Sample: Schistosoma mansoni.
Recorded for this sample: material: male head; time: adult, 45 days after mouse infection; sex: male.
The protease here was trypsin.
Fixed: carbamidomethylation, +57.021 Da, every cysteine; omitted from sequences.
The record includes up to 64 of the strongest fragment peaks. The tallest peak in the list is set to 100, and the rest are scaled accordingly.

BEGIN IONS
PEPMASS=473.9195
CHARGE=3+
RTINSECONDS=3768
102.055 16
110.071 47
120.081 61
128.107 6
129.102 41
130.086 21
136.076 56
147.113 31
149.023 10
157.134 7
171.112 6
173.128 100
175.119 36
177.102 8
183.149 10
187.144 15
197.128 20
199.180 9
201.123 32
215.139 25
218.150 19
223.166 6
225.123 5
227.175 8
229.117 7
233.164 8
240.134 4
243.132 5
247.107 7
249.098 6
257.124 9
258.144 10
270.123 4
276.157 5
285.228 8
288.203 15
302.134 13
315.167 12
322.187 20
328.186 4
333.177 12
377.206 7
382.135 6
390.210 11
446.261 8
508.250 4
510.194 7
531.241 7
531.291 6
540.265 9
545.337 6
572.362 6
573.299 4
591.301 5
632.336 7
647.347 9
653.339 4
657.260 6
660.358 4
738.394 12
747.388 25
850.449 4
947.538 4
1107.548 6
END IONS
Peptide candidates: {"DIKDTSLGSLSQR": 0.90}
Mods: none; Elemental formula: C58H102N18O23; Error: +0.1 ppm; Intensity explained: 12%; Bond coverage: 4 of 12; Order not shown by the fragments: D1-I2, K3-L7, G8-L10, S11-Q12
Interpreted peaks: y1 175.119 | a2 201.123 | b2 229.117 | y6-H2O(2+) 315.167 | y3 390.210 | y6 647.347